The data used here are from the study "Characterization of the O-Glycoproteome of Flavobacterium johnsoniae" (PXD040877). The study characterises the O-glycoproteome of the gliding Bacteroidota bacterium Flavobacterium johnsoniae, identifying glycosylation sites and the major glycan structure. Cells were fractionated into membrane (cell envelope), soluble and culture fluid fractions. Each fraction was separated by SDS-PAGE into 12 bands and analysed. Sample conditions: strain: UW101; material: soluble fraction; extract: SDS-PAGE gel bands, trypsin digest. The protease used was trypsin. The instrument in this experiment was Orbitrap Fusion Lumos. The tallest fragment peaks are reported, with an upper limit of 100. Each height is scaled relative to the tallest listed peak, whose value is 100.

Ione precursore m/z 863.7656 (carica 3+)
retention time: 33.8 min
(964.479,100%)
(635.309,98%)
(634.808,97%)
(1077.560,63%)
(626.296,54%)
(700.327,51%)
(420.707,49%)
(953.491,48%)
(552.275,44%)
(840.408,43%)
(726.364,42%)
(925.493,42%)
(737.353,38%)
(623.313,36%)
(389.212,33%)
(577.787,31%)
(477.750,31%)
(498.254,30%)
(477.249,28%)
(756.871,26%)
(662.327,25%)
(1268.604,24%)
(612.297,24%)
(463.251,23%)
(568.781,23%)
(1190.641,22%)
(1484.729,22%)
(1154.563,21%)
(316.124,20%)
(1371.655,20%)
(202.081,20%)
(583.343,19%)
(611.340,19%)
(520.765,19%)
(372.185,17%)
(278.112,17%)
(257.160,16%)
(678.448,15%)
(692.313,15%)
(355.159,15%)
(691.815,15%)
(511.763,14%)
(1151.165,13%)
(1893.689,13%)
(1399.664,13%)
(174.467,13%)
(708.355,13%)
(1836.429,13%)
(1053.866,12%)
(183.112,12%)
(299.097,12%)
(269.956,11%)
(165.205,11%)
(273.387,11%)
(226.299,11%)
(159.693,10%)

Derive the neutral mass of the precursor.
2588.275 Da, found by subtracting 1.00728 from the m/z and multiplying the difference by 3.

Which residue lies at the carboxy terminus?
Lysine (K)

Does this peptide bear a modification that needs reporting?
No modification to report.

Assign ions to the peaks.
389.212 [y3]; 552.275 [y4]; 623.313 [y5]; 737.353 [y6]; 964.479 [y9]; 1077.560 [y10]; 1190.641 [y11]; 498.254 [b4]; 611.340 [b5]; 726.364 [b6]; 840.408 [b7]; 420.707 [b7^2+]; 953.491 [b8]; 477.249 [b8^2+]; 520.765 [b9^2+]; 1154.563 [b10]; 577.787 [b10^2+]; 1268.604 [b11]; 634.808 [b11^2+]; 700.327 [b12^2+]; 756.871 [b13^2+]; 257.160 [y2-H2O]; 372.185 [y3-NH3]; 708.355 [b6-H2O]; 511.763 [b9-H2O^2+]; 568.781 [b10-H2O^2+]; 626.296 [b11-NH3^2+]; 691.815 [b12-NH3^2+]; 583.343 [a5]; 925.493 [a8]; 202.081 [internal-SN]; 278.112 [internal-YN]; 316.124 [internal-SNN]; 477.750 [b8^2+ isotope]; 635.309 [b11^2+ isotope]; 692.313 [b12-NH3^2+ isotope]

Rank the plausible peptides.
FRGHLDNISNNMLIGAVNAYNQK
P(correct): 99%